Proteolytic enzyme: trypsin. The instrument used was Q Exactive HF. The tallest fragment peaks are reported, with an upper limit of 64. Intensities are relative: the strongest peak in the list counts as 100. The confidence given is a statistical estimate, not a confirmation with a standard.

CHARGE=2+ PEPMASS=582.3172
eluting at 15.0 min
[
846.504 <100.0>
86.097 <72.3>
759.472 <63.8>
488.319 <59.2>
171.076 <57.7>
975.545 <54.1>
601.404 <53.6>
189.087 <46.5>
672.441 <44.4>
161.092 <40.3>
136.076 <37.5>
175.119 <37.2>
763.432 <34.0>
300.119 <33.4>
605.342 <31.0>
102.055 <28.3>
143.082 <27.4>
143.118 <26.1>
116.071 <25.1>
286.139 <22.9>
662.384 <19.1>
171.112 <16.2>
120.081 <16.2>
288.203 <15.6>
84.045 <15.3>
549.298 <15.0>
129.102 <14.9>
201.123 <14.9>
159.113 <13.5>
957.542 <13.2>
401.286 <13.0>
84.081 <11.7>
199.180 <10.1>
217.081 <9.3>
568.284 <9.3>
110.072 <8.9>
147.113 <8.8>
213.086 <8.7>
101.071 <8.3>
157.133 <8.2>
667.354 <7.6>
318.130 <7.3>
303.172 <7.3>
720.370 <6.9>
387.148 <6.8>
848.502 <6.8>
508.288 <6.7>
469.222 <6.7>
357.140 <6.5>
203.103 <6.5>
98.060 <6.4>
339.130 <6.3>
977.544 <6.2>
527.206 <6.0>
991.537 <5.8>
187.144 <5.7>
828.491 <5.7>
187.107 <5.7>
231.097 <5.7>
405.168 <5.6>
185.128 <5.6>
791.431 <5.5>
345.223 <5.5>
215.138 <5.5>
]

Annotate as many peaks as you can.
{"84.045": "E-H2O immonium", "86.097": "L/I immonium", "102.055": "E immonium", "157.133": "internal-AL-CO", "161.092": "a2", "171.076": "b2-H2O", "175.119": "y1", "185.128": "internal-AL", "189.087": "b2", "201.123": "internal-LS", "203.103": "internal-TE-CO", "213.086": "internal-TE-H2O", "217.081": "internal-ES", "231.097": "internal-TE", "288.203": "y2", "300.119": "b3-H2O", "318.130": "b3", "387.148": "b4-H2O", "401.286": "y3", "488.319": "y4", "601.404": "y5", "672.441": "y6", "759.472": "y7", "828.491": "y8-H2O", "846.504": "y8", "957.542": "y9-H2O", "975.545": "y9"}

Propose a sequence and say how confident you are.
{"STESSALSILR": "99%"}
Likely also present: GLDITITTTAR, 2+, precursor 581.33. Ions: b2 171.112, b3 286.139, y5 549.298, y6 662.384, y7 763.432, y9 991.537